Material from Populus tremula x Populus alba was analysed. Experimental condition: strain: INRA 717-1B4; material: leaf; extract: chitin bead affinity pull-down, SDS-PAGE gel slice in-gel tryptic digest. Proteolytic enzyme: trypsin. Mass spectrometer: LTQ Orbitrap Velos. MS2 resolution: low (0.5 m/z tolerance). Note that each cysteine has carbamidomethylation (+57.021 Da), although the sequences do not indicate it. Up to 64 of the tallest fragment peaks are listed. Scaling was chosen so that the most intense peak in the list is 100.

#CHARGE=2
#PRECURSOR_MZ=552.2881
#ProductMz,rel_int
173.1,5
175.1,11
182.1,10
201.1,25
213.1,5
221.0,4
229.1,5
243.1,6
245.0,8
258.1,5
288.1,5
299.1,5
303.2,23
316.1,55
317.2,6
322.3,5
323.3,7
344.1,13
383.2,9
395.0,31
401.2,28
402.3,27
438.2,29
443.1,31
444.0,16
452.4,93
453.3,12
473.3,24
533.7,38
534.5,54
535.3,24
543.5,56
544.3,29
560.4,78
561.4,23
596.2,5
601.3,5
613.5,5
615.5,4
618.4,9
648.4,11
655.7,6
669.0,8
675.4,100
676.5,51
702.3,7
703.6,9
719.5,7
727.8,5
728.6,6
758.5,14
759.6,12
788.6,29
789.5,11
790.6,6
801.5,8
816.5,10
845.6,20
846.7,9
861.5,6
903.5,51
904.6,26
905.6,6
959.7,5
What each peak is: 175.1 = y1 +R, 303.2 = y2 +K, 402.3 = y3 +V, 473.3 = y4 +A, 560.4 = y5 +S, 675.4 = y6 +D, 788.6 = y7 +I, 395.0 = y7^2, 903.5 = y8 +D, 452.4 = y8^2, 201.1 = b2 +AE, 316.1 = b3 +D, 702.3 = b7, 299.1 = b3-NH3, 173.1 = a2, 288.1 = a3, 401.2 = a4, 543.5 = prec-H2O^2, 561.4 = y5 M+1, 676.5 = y6 M+1, 789.5 = y7 M+1, 904.6 = y8 M+1
Leading candidate: AEDIDSAVKR, 99%
Mods: none
Elemental formula: C45H78N14O18
Precursor mass error: -0.2 ppm
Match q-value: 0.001
Neutral mass: 1102.562 Da
Termini: one end was not made by the enzyme
Residues whose order the peaks leave open: A1-E2